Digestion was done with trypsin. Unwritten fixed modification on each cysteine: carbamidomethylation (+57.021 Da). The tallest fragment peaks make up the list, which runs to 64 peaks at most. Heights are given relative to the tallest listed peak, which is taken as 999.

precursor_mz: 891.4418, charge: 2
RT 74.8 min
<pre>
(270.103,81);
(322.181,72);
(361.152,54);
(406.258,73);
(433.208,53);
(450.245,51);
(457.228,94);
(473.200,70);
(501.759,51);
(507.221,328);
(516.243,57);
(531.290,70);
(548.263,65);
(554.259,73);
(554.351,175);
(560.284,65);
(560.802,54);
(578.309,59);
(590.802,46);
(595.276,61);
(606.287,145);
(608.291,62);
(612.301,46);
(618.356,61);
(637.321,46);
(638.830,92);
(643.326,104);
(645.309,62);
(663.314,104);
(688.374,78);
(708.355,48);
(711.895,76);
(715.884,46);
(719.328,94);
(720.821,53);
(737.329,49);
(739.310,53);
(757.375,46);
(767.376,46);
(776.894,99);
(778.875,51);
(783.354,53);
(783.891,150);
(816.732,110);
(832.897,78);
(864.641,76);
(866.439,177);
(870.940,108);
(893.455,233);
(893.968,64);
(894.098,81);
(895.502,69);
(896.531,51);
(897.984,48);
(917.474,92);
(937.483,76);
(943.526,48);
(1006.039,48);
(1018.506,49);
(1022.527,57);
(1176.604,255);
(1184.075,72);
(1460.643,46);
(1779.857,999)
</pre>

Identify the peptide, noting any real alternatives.
1. VMEFVGPGVASLSADFR (0.99)

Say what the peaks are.
322.181,y2
507.221,b4
560.284,y11++
595.276,y5
606.287,b5
645.309,b6-H2O
663.314,b6
708.355,y6
767.376,y15-H2O++
832.897,y16-H2O++
866.439,y8
1022.527,y10
1176.604,y12

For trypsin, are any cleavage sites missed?
Missed cleavages: none.

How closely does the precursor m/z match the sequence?
A theoretical m/z of 891.4482 puts the error at -7.2 ppm.